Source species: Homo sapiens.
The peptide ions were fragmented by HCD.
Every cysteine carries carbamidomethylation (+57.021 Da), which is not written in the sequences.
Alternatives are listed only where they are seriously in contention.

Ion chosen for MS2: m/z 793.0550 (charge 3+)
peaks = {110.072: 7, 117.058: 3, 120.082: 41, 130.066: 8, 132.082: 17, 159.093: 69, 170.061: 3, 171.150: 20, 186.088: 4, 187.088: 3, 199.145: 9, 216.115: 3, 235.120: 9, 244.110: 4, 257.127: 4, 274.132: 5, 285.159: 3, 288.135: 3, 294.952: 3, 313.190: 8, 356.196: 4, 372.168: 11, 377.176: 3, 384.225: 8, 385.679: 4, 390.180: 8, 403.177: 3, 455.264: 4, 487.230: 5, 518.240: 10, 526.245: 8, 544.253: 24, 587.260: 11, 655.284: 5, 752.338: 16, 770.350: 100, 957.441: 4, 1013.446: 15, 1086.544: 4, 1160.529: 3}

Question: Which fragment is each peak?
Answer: 110.072 = Imm-H, 120.082 = Imm-F, 159.093 = Imm-W, 171.150 = a2+, 186.088 = int(NA), 199.145 = b2+, 216.115 = int(GW-CO), 235.120 = int(PH), 244.110 = int(GW), 257.127 = int(NAA), 285.159 = int(VNA), 288.135 = int(TW), 313.190 = b3+, 356.196 = int(VNAA), 372.168 = y3-H2O+, 384.225 = b4+, 385.679 = y7++, 390.180 = y3+, 455.264 = b5+, 487.230 = y4+, 518.240 = int(PEGPH), 526.245 = y5-H2O+, 544.253 = y5+, 655.284 = y6-H2O+, 752.338 = y7-H2O+, 770.350 = y7+, 1013.446 = y9+, 1086.544 = b10-H2O+, 1160.529 = y10+

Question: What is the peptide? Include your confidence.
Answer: VVNAAQTWFSLFGWPEGPHSF
Confidence: very high, 99%
Other candidates: none close

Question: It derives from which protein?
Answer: Cilia- and flagella-associated protein 47 (CFAP47, Q6ZTR5), residues 1536 to 1556.